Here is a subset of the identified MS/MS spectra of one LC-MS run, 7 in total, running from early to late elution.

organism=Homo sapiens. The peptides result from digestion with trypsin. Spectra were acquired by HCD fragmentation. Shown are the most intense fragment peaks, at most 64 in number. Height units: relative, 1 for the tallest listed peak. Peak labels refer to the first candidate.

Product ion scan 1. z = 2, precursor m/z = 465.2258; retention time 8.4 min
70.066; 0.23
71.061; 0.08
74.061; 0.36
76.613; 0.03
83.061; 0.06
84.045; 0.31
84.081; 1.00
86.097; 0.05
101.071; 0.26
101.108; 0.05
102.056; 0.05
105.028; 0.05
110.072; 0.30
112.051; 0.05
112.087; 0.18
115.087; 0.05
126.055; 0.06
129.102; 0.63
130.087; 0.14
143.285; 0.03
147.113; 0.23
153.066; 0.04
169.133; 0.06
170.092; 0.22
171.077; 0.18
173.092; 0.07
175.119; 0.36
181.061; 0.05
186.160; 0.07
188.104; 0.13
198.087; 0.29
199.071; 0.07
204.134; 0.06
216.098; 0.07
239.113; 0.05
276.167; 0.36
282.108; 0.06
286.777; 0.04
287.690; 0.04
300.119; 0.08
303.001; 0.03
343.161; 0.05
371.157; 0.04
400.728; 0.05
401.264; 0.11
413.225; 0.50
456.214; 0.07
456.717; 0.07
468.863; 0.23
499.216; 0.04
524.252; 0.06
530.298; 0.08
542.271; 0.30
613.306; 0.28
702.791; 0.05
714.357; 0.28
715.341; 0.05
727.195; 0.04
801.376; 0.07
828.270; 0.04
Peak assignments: 175.12 (y(1)), 276.17 (y(2)), 413.23 (y(3)), 542.27 (y(4)), 613.31 (y(5)), 714.36 (y(6)), 216.10 (b(2)), 198.09 (b(2)-H2O), 199.07 (b(2)-NH3), 300.12 (b(3)-NH3), 371.16 (b(4)-NH3), 499.22 (b(5)-H2O), 101.07 (a(1)), 188.10 (a(2)), 456.72 (prec-NH3++), 173.09 (int. TA), 239.11 (int. HT), 74.06 (Imm-T), 84.05 (Imm-E-H2O), 102.06 (Imm-E), 110.07 (Imm-H), 112.09 (Imm-R-NH3)
What it could be:
1. QSTAEHTR - 99%
Chemical formula: C36H60N14O15 | Calculated mass: 928.4363 Da | Precursor mass error: +0.8 ppm | Intensity explained: 50% | Source protein: Vacuolar protein sorting-associated protein 72 homolog (VPS72, Q15906) | Neutral mass: 928.437 Da

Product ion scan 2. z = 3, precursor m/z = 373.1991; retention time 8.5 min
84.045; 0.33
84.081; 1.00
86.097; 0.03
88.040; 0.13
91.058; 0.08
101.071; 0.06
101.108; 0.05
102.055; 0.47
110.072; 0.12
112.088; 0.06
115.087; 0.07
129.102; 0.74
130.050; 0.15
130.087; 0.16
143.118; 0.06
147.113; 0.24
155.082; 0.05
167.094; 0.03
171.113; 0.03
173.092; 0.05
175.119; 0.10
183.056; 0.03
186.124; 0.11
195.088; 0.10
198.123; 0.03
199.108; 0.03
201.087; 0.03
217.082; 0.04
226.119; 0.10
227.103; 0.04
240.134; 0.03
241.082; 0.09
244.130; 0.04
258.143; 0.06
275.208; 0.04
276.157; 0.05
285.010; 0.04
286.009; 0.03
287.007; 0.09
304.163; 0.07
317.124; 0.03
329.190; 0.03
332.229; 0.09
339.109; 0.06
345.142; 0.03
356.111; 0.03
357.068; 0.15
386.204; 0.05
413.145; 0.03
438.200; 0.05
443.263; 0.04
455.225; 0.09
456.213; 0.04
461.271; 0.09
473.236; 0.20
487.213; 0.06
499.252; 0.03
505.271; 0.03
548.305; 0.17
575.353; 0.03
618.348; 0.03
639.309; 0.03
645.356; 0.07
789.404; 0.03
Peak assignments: 147.11 (y(1)), 275.21 (y(2)), 332.23 (y(3)), 461.27 (y(4)), 548.31 (y(5)), 645.36 (y(6)), 789.40 (y(8)), 386.20 (b(4)), 473.24 (b(5)), 129.10 (y(1)-H2O), 130.09 (y(1)-NH3), 443.26 (y(4)-H2O), 455.23 (b(5)-H2O), 456.21 (b(5)-NH3), 639.31 (b(7)-H2O), 101.11 (a(1)), 345.14 (int. AEGS), 499.25 (int. PSEGK), 84.05 (Imm-E-H2O), 84.08 (Imm-K-NH3), 102.06 (Imm-E)
What it could be:
1. KAEGSPSEGKK - 98%
Chemical formula: C46H80N14O18 | Calculated mass: 1116.5775 Da | Precursor mass error: -1.8 ppm | Intensity explained: 61% | Source protein: Ribosome-binding protein 1 (RRBP1, Q9P2E9) | Neutral mass: 1116.575 Da

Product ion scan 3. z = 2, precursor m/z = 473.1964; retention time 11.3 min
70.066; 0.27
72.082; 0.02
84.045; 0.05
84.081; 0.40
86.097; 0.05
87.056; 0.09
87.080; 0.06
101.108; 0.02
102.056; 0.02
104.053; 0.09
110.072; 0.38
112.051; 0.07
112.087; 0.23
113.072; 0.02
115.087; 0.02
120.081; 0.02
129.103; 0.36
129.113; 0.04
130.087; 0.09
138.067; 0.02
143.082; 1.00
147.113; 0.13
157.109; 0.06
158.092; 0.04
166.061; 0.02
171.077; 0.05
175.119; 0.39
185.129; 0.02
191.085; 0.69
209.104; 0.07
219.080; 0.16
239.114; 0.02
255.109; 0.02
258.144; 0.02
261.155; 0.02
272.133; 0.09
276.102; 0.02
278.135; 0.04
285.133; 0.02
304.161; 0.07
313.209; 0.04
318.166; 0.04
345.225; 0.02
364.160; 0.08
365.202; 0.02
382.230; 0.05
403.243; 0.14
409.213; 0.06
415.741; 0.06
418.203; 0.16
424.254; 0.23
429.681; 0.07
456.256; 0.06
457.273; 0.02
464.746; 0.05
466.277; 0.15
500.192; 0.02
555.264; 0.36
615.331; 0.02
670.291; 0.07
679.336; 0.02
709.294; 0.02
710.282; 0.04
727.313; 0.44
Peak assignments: 175.12 (y(1)), 304.16 (y(2)), 418.20 (y(3)), 555.26 (y(4)), 278.14 (y(4)++), 670.29 (y(5)), 727.31 (y(6)), 364.16 (y(6)++), 429.68 (y(7)++), 219.08 (b(2)), 276.10 (b(3)), 157.11 (y(1)-H2O), 158.09 (y(1)-NH3), 710.28 (y(6)-NH3), 191.09 (a(2)), 84.05 (Imm-E-H2O), 87.06 (Imm-N), 102.06 (Imm-E), 104.05 (Imm-M), 110.07 (Imm-H), 112.09 (Imm-R-NH3), 129.11 (Imm-R)
What it could be:
1. SMGDHNER - 99%
Chemical formula: C35H56N14O15S | Calculated mass: 944.3770 Da | Precursor mass error: +1.3 ppm | Intensity explained: 48% | Source protein: Midasin (MDN1, Q9NU22) | Neutral mass: 944.378 Da

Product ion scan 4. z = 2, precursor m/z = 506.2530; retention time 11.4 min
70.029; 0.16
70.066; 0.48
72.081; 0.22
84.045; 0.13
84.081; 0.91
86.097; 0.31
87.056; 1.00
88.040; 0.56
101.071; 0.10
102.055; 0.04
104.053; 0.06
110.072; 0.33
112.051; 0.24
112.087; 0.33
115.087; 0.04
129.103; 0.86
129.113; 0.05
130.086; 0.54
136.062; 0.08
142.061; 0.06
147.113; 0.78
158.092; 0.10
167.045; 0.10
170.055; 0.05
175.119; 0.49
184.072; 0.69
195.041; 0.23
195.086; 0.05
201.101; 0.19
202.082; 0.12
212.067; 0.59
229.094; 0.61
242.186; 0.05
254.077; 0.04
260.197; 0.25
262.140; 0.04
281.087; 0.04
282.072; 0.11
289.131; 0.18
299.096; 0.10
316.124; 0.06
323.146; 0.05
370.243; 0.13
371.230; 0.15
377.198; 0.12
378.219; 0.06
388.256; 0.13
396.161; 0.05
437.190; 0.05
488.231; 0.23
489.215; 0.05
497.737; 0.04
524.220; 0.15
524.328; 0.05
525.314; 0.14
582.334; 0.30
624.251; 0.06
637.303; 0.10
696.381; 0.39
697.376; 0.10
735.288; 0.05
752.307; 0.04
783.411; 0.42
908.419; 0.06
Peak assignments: 147.11 (y(1)), 260.20 (y(2)), 388.26 (y(3)), 525.31 (y(4)), 582.33 (y(5)), 696.38 (y(6)), 783.41 (y(7)), 229.09 (b(2)), 316.12 (b(3)), 624.25 (b(6)), 752.31 (b(7)), 129.10 (y(1)-H2O), 130.09 (y(1)-NH3), 242.19 (y(2)-H2O), 370.24 (y(3)-H2O), 371.23 (y(3)-NH3), 212.07 (b(2)-NH3), 299.10 (b(3)-NH3), 87.06 (a(1)), 201.10 (a(2)), 497.74 (prec-NH3++), 184.07 (int. NS-H2O), 195.09 (int. GH), 202.08 (int. NS), 323.15 (int. GHQ), 396.16 (int. SNGH), 437.19 (int. NGHQ), 84.05 (Imm-Q-NH3), 84.08 (Imm-K-NH3), 86.10 (Imm-L/I), 101.07 (Imm-Q), 110.07 (Imm-H)
What it could be:
1. NNSNGHQLK - 99%
Chemical formula: C40H66N16O15 | Calculated mass: 1010.4894 Da | Precursor mass error: +2.1 ppm | Intensity explained: 67% | Source protein: E3 ubiquitin-protein ligase UBR4 (UBR4, Q5T4S7) | Neutral mass: 1010.491 Da

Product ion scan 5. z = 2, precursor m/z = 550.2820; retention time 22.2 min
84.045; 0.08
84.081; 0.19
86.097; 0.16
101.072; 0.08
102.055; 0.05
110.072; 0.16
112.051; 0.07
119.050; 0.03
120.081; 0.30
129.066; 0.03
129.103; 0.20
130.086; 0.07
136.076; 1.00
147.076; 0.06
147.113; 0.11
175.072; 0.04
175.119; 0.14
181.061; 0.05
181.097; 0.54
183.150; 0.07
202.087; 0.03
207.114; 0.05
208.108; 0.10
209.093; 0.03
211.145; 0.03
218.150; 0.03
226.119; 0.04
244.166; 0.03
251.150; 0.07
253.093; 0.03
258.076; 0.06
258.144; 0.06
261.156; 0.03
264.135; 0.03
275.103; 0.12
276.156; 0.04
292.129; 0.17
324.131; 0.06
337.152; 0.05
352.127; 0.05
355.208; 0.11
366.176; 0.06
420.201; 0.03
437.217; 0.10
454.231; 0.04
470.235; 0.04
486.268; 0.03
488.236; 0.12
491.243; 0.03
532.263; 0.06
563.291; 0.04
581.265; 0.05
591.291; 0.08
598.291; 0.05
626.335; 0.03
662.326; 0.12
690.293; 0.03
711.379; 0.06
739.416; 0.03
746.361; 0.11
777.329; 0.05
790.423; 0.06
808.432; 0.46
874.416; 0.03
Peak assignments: 147.11 (y(1)), 218.15 (y(2)), 355.21 (y(3)), 470.24 (y(4)), 598.29 (y(5)), 711.38 (y(6)), 808.43 (y(7)), 292.13 (b(2)), 129.10 (y(1)-H2O), 130.09 (y(1)-NH3), 581.27 (y(5)-NH3), 275.10 (b(2)-NH3), 264.14 (a(2)), 183.15 (int. PL-CO), 211.15 (int. PL), 226.12 (int. QP), 253.09 (int. N(deam)H), 324.13 (int. N(deam)HA), 454.23 (int. PLQN(deam)), 591.29 (int. PLQN(deam)H), 662.33 (int. PLQN(deam)HA), 84.05 (Imm-Q-NH3), 84.08 (Imm-K-NH3), 86.10 (Imm-L/I), 101.07 (Imm-Q), 110.07 (Imm-H), 136.08 (Imm-Y)
What it could be:
1. YQPLQN(deam)HAK - 98%
Chemical formula: C49H74N14O15 | Calculated mass: 1098.5458 Da | Precursor mass error: +3.3 ppm | Intensity explained: 57% | Source protein: LINE-1 retrotransposable element ORF1 protein (L1RE1, Q9UN81) | Neutral mass: 1098.549 Da

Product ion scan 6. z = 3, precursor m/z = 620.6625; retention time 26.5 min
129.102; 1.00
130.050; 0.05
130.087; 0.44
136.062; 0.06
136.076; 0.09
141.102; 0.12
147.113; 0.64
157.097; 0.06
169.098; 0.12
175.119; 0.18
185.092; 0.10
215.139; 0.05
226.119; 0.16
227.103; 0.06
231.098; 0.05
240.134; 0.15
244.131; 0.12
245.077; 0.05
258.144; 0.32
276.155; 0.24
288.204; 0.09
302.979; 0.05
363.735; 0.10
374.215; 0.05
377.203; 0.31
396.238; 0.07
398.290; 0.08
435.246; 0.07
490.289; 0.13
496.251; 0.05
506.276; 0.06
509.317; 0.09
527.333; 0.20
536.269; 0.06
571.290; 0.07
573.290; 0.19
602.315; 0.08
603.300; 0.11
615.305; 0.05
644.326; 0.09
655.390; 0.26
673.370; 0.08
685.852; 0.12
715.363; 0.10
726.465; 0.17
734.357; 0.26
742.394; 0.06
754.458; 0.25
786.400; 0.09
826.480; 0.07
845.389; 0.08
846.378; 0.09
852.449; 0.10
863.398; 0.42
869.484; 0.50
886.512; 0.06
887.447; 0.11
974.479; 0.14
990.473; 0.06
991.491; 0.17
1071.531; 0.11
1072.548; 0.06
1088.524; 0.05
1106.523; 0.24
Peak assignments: 147.11 (y(1)), 276.16 (y(2)), 377.20 (y(3)), 490.29 (y(4)), 734.36 (y(6)), 863.40 (y(7)), 991.49 (y(8)), 496.25 (y(8)++), 1106.52 (y(9)), 603.30 (y(10)++), 398.29 (b(3)), 527.33 (b(4)), 655.39 (b(5)), 754.46 (b(6)), 869.48 (b(7)), 435.25 (b(7)++), 685.85 (b(11)++), 742.39 (b(12)++), 129.10 (y(1)-H2O), 130.09 (y(1)-NH3), 258.14 (y(2)-H2O), 845.39 (y(7)-H2O), 846.38 (y(7)-NH3), 509.32 (b(4)-H2O), 726.47 (a(6)), 215.14 (int. IT), 231.10 (int. TE), 244.13 (int. DK), 245.08 (int. ED)
What it could be:
1. RKIEQVDKEDEITEK - 99%
Chemical formula: C78H134N22O30 | Calculated mass: 1858.9636 Da | Precursor mass error: +1.1 ppm | Intensity explained: 68% | Source protein: Nucleolar protein 58 (NOP58, Q9Y2X3) | Neutral mass: 1858.966 Da

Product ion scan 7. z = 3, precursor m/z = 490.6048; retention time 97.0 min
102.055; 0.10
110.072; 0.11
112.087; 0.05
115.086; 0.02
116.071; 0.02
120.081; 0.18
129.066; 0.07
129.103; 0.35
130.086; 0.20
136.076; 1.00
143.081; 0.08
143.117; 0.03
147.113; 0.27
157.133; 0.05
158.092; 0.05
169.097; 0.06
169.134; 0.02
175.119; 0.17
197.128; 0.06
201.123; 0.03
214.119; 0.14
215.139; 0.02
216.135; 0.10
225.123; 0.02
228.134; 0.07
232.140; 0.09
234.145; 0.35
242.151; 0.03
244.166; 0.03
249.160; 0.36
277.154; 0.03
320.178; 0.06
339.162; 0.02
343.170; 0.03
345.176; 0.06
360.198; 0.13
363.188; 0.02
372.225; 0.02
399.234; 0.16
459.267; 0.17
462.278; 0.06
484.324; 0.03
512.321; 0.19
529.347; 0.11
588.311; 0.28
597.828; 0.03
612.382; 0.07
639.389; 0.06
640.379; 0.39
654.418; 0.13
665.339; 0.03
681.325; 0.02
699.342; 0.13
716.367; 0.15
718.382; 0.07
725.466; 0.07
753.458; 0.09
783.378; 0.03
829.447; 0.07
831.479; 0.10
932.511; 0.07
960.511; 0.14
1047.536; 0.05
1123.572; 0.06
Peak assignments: 175.12 (y(1)), 232.14 (y(2)), 360.20 (y(3)), 459.27 (y(4)), 588.31 (y(5)), 716.37 (y(6)), 829.45 (y(7)), 399.23 (b(3)), 512.32 (b(4)), 640.38 (b(5)), 753.46 (b(6)), 158.09 (y(1)-NH3), 343.17 (y(3)-NH3), 699.34 (y(6)-NH3), 484.32 (a(4)), 612.38 (a(5)), 725.47 (a(6)), 102.06 (Imm-E), 112.09 (Imm-R-NH3)
What it could be:
1. RLELQLQEVQGR picked at isotope +1 - 90%
Chemical formula: C62H109N21O20 | Calculated mass: 1467.8158 Da | Intensity explained: 33% | Source protein: Myosin-14 (MYH14, Q7Z406) | Neutral mass: 1468.793 Da (M+1 peak)